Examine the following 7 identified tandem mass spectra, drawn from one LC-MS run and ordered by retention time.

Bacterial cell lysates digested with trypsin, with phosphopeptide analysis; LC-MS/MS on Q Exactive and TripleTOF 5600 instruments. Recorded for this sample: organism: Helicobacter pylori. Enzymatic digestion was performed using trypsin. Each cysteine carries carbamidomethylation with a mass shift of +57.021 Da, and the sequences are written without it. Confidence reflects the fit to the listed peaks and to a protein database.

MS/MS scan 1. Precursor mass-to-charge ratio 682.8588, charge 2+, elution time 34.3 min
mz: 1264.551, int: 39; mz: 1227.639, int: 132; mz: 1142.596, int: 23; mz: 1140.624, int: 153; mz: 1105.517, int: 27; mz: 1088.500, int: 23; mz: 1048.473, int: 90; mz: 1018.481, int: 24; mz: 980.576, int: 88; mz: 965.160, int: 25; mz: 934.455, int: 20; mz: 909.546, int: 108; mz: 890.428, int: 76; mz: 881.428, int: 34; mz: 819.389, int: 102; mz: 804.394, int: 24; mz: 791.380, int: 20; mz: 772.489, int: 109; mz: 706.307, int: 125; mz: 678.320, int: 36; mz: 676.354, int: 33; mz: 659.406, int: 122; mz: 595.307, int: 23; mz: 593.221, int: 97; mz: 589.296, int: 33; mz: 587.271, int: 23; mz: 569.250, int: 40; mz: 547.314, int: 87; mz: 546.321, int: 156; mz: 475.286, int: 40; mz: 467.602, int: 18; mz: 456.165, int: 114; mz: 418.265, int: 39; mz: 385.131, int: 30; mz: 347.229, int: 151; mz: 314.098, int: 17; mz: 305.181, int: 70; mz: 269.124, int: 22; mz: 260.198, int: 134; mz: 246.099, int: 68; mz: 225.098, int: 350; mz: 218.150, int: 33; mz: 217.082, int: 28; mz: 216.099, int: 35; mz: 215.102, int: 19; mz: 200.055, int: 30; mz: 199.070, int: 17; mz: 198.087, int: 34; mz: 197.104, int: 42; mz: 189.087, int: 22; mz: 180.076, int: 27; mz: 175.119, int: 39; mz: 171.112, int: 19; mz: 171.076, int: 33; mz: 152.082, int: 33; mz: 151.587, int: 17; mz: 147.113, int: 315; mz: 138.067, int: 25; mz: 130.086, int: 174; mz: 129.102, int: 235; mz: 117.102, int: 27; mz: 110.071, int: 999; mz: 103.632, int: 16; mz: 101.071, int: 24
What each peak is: immonium Q = 101.07, immonium H = 110.07, y1-H2O = 129.10, y1-NH3 = 130.09, y1 = 147.11, a2 = 197.10, QS-H2O internal = 198.09, QS internal = 216.10, b2 = 225.10, y2 = 260.20, y3 = 347.23, b3 = 385.13, b4 = 456.17, y4 = 475.29, y5 = 546.32, b5 = 593.22, y6 = 659.41, b6 = 706.31, y7 = 772.49, b7 = 819.39, b8 = 890.43, y8 = 909.55, y9 = 980.58, b9 = 1018.48, b10-NH3 = 1088.50, b10 = 1105.52, y10 = 1140.62, y11 = 1227.64
Peptide call: HSCAHLLAQSLK (secure)
Mods: only the fixed ones
Explained intensity: 77%
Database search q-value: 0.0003
Source protein: Threonine--tRNA ligase (thrS, P56071)
Residues: 52-63
Precursor neutral mass: 1363.703 Da

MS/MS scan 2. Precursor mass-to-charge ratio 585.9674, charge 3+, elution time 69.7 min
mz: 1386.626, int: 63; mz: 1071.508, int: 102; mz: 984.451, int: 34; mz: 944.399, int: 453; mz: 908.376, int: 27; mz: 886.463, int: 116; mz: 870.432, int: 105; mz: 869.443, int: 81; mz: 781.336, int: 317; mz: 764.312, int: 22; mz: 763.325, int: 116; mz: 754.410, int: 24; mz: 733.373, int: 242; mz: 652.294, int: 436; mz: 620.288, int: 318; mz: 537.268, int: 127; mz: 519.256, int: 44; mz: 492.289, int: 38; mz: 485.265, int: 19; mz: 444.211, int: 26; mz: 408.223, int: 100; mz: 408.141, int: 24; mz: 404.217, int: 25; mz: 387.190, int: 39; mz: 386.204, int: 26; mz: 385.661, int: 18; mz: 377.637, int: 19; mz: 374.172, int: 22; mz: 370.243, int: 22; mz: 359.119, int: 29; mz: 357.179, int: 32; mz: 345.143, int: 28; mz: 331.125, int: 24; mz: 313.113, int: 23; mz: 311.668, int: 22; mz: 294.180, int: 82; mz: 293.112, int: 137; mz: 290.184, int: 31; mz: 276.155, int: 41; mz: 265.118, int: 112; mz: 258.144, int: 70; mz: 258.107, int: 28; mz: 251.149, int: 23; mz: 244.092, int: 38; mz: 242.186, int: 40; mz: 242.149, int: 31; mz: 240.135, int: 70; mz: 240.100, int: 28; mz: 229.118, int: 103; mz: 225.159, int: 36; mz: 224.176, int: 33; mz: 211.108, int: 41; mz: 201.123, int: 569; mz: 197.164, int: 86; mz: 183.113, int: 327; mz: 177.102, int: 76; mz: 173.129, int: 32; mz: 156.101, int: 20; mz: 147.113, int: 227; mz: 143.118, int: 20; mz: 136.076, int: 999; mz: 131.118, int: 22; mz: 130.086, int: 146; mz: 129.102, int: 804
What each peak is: y1-H2O = 129.10, y1-NH3 = 130.09, y1 = 147.11, b2-H2O = 224.18, b2-NH3 = 225.16, b2 = 242.19, y2-H2O = 258.14, y2 = 276.16, QDS-H2O internal = 313.11, QDS internal = 331.13, SEQ internal = 345.14, LQD internal = 357.18, b3 = 370.24, y3-H2O = 386.20, y3-NH3 = 387.19, y3 = 404.22, LQDS internal = 444.21, y5 = 620.29, y6 = 733.37, b7-H2O = 754.41, b8-NH3 = 869.44, y7 = 870.43, b8 = 886.46, y9 = 1071.51
Peptide call: KLQDSISNHLSEQEK (secure)
Mods: none
Explained intensity: 35%
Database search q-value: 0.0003
Precursor neutral mass: 1754.880 Da

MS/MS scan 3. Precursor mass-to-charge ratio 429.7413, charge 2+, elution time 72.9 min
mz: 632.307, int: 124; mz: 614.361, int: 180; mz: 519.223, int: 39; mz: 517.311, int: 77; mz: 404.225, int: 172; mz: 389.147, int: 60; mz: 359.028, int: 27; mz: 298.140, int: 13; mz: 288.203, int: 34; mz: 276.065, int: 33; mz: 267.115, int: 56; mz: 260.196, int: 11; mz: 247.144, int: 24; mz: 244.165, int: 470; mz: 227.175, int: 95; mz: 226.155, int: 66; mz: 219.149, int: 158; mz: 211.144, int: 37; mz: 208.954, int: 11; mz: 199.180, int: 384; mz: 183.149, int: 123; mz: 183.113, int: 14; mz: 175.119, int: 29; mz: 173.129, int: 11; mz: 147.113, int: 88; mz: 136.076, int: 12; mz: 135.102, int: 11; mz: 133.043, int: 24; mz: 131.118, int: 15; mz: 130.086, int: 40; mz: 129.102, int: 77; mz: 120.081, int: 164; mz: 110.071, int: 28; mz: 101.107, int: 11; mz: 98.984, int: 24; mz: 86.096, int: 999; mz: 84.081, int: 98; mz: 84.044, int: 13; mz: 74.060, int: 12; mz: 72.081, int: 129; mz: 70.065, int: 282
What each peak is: immonium P = 70.07, immonium K-NH3 = 84.08, immonium L/I = 86.10, immonium K = 101.11, y1-H2O = 129.10, y1-NH3 = 130.09, immonium C(cam) = 133.04, y1 = 147.11, a2 = 199.18, y2-H2O = 226.16, b2 = 227.18, y2 = 244.17, CD internal = 276.07, LCD internal = 389.15, y4 = 519.22, y5 = 632.31
Peptide call: LILCDPK (probable)
Mods: only the fixed ones
Explained intensity: 68%
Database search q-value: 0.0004
Source protein: Bifunctional protein HldE (hldE, O25529)
Residues: 169-175
Precursor neutral mass: 857.468 Da

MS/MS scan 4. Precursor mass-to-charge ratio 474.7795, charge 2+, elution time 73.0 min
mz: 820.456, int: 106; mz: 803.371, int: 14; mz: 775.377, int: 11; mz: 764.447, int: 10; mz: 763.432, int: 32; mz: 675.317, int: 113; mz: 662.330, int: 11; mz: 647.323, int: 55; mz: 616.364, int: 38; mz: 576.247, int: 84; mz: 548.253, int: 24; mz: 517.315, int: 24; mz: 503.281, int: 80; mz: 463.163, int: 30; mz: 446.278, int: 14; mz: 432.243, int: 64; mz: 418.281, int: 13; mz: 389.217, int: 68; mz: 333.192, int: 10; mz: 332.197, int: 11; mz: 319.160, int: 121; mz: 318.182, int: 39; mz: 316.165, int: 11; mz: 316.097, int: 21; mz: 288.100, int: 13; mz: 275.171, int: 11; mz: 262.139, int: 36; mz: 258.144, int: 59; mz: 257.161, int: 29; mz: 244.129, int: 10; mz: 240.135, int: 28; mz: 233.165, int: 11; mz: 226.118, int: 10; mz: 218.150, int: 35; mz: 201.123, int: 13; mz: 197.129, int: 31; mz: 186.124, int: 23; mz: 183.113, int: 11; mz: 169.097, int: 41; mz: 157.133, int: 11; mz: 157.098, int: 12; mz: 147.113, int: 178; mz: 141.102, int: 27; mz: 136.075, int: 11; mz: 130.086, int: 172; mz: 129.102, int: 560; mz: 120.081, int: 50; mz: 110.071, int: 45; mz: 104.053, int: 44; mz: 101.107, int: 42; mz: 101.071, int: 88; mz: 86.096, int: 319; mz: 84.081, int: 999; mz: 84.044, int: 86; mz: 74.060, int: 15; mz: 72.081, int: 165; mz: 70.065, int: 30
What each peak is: immonium K-NH3 = 84.08, immonium L/I = 86.10, a1 = 101.11, immonium F = 120.08, y1-H2O = 129.10, y1-NH3 = 130.09, y1 = 147.11, b2-NH3 = 169.10, b2 = 186.12, y2-H2O = 244.13, y2 = 262.14, b3-NH3 = 316.17, GFI internal = 318.18, y3 = 319.16, FIA internal = 332.20, b3 = 333.19, GFIA internal = 389.22, a4 = 418.28, y4 = 432.24, b4 = 446.28, y5 = 503.28, b5 = 517.32, y6 = 616.36, y7 = 763.43, y8 = 820.46
Peptide call: KGFIAIGDK (secure)
Mods: none
Explained intensity: 73%
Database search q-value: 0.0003
Precursor neutral mass: 947.544 Da

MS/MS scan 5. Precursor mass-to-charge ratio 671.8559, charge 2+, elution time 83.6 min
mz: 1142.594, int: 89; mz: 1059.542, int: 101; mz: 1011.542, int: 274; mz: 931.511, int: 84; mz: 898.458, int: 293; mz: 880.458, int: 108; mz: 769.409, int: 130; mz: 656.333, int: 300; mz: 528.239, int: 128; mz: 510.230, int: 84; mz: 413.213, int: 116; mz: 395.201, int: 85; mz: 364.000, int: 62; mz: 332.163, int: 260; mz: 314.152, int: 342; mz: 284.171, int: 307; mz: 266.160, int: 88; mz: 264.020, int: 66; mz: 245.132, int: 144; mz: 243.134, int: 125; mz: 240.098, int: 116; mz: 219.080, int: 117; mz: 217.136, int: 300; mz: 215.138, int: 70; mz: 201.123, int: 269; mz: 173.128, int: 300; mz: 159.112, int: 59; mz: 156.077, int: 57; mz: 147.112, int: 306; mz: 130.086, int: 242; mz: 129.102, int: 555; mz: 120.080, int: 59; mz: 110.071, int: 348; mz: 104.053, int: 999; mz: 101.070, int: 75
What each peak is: immonium M = 104.05, immonium H = 110.07, y1-H2O = 129.10, y1-NH3 = 130.09, y1 = 147.11, a2 = 173.13, b2 = 201.12, LE-CO internal = 215.14, ML-CO internal = 217.14, SM internal = 219.08, LE internal = 243.13, ML internal = 245.13, y2-H2O = 266.16, y2 = 284.17, b3-H2O = 314.15, b3 = 332.16, y3-H2O = 395.20, y3 = 413.21, y4-H2O = 510.23, y4 = 528.24, y5 = 656.33, y6 = 769.41, y7-H2O = 880.46, y7 = 898.46, y8 = 1011.54, b9 = 1059.54, y9 = 1142.59
Peptide call: LSMLEIKDEHK (secure)
Mods: none
Explained intensity: 92%
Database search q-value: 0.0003
Source protein: Glutamyl-tRNA(Gln) amidotransferase subunit C (gatC, O25626)
Residues: 14-24
Precursor neutral mass: 1341.697 Da

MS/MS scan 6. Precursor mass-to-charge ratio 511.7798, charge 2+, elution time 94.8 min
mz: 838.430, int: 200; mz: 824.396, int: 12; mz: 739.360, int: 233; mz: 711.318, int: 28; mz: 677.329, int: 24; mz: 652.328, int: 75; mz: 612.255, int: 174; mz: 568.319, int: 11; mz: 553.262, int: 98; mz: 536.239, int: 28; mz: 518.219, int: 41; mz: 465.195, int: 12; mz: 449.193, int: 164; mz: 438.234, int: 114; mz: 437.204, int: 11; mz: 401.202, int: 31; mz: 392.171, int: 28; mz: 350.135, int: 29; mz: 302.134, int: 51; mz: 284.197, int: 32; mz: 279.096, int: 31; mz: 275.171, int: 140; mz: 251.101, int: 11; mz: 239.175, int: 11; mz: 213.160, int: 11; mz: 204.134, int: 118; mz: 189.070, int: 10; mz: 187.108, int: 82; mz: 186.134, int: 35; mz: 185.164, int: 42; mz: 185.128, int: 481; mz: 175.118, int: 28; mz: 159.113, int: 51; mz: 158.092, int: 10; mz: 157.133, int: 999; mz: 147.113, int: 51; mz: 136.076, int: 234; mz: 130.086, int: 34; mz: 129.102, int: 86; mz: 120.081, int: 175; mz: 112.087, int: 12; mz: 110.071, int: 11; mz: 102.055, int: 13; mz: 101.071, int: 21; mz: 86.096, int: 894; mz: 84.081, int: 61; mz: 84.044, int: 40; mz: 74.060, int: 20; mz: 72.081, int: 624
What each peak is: immonium V = 72.08, immonium K-NH3 = 84.08, immonium L/I = 86.10, y1-H2O = 129.10, y1-NH3 = 130.09, immonium Y = 136.08, y1 = 147.11, a2 = 157.13, b2 = 185.13, IV-CO internal = 185.16, b2 13C = 186.13, y2-NH3 = 187.11, y2 = 204.13, IV internal = 213.16, DY-CO internal = 251.10, y3 = 275.17, DY internal = 279.10, b3 = 284.20, SVD internal = 302.13, DYA internal = 350.14, VSVD internal = 401.20, y4 = 438.23, SVDY internal = 465.20, y5-NH3 = 536.24, y5 = 553.26, y6 = 652.33, y7 = 739.36, y8 = 838.43
Peptide call: AIVSVDYAGK (secure)
Mods: none
Explained intensity: 84%
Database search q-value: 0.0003
Source protein: UDP-4-amino-4,6-dideoxy-N-acetyl-beta-L-altrosamine transaminase (pseC, O25130)
Residues: 124-133
Precursor neutral mass: 1021.545 Da

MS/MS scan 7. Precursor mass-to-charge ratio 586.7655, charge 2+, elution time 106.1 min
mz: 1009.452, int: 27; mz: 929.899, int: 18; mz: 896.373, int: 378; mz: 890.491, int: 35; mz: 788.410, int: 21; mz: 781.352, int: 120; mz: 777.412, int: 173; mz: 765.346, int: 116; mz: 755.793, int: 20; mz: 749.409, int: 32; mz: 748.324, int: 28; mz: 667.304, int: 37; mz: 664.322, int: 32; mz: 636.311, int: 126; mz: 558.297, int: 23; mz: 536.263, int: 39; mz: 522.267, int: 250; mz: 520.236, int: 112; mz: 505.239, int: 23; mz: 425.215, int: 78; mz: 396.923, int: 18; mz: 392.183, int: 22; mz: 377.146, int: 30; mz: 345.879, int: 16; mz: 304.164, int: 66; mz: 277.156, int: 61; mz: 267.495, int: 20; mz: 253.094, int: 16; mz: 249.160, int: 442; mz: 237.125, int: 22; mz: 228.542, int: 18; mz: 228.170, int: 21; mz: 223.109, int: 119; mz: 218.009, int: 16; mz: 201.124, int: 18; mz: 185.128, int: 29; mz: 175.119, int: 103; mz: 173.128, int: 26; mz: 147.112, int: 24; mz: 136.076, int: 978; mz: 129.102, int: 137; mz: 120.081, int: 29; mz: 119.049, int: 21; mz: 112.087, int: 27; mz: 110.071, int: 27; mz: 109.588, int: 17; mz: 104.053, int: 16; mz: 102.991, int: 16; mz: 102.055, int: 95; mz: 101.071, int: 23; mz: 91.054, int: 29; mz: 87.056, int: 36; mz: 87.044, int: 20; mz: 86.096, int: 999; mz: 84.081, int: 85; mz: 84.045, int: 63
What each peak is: immonium E-H2O = 84.05, immonium L/I = 86.10, immonium N = 87.06, immonium E = 102.06, immonium R-NH3 = 112.09, immonium F = 120.08, immonium Y = 136.08, y1 = 175.12, a2 = 249.16, b2 = 277.16, y2 = 304.16, DNF internal = 377.15, b3 = 392.18, y8^2+ = 505.24, y4 = 520.24, y5 = 667.30, y6 = 781.35, y7 = 896.37, y8 = 1009.45
Peptide call: YLDNFSEER (secure)
Mods: none
Explained intensity: 68%
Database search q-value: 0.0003
Source protein: Protein translocase subunit SecA (secA, O25475)
Residues: 799-807
Precursor neutral mass: 1171.516 Da